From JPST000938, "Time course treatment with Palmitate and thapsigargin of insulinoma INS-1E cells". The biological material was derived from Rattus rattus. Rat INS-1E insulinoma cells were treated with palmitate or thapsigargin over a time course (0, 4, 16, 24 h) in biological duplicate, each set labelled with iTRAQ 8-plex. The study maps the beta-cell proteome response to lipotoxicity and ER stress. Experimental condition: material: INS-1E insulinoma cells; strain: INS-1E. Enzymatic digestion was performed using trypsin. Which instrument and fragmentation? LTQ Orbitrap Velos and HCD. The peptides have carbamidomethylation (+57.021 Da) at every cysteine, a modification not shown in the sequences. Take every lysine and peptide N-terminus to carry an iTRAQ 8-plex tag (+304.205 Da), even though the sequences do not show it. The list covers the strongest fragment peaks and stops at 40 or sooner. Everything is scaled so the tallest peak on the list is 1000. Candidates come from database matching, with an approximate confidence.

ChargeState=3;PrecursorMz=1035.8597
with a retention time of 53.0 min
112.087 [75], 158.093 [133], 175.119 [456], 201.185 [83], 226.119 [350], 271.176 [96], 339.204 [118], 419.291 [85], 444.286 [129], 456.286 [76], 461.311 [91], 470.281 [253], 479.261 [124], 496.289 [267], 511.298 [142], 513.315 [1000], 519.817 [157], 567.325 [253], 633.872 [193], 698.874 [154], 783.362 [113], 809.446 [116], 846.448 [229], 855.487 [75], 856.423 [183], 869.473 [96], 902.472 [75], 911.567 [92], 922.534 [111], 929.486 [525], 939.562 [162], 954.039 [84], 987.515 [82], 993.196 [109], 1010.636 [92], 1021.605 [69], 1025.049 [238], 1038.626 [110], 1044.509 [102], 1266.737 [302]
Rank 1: RTTYLVLDEADRM(+15.99)LDM(+15.99)GFEPQIR
Estimated probability: 0.90
Chemical formula: C127[13C]7H217N36[15N]O43S2
Calculated monoisotopic mass: 3104.5578 Da
Share of listed intensity explained: 74%
Cleavages seen: 8 of 22
Order not shown by the fragments: T2-L5, L7-D8, E9-R12, M13-M16, G17-E19, P20-I22
Labelled peaks: Imm-R-NH3 (112.09) | y1-NH3 (158.09) | y1 (175.12) | internal PQ (226.12) | y2-NH3 (271.18) | internal PQI (339.20) | b1 (461.31) | b5++ (470.28) | y4-NH3 (496.29) | b6-NH3++ (511.30) | y4 (513.32) | b6++ (519.82) | b8++ (633.87) | b4-NH3 (809.45) | y7 (846.45) | b12++ (869.47) | a5 (911.57) | b5-NH3 (922.53) | y8-CH4SO (929.49) | b5 (939.56) | a6 (1010.64) | b6-NH3 (1021.61) | b6 (1038.63) | y9-CH4SO (1044.51) | b8 (1266.74)